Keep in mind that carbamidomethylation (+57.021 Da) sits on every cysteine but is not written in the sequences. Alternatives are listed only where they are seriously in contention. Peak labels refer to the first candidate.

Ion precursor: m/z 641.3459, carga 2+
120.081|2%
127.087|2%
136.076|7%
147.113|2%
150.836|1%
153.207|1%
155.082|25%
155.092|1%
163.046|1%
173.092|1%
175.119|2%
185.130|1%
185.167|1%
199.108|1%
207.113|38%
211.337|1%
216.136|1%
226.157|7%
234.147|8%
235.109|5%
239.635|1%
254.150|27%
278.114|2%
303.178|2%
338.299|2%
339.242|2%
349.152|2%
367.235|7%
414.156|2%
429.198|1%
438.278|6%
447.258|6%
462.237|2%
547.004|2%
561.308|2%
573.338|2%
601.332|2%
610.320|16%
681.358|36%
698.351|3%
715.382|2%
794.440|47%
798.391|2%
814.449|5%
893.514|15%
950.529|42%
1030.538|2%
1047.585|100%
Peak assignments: 147.113 is y(1), 234.147 is y(2), 447.258 is y(4), 610.320 is y(5), 681.358 is y(6), 794.440 is y(7), 893.514 is y(8), 950.529 is y(9), 1047.585 is y(10), 235.109 is b(2), 601.332 is b(6), 216.136 is y(2)-H2O, 1030.538 is b(10)-H2O, 207.113 is a(2), 573.338 is a(6), 127.087 is internal PG-CO, 155.082 is internal PG, 185.130 is internal LA, 254.150 is internal PGV, 278.114 is internal YN, 349.152 is internal AYN, 367.235 is internal PGVL, 462.237 is internal LAYN, 120.081 is Imm-F, 136.076 is Imm-Y
Assignment: SFPGVLAYNVSK 99%
Modifications: none
Elemental formula: C60H92N14O17
Precursor mass error: +0.6 ppm
Intensity explained: 89%
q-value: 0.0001
Observed mass: 1280.677 Da
Residues whose order the peaks leave open: S1-F2, N9-V10

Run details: The study's record names Spodoptera frugiperda and Trichoplusia ni. Sample details: strain: High Five; material: cells; extract: tryptic peptides, high pH reversed-phase prefractionated; method: MaxQuant Andromeda peak list, HCD FTMS. Digestion protease: trypsin. Processing: isotope clusters collapsed and converted to charge 1; other peaks left as measured.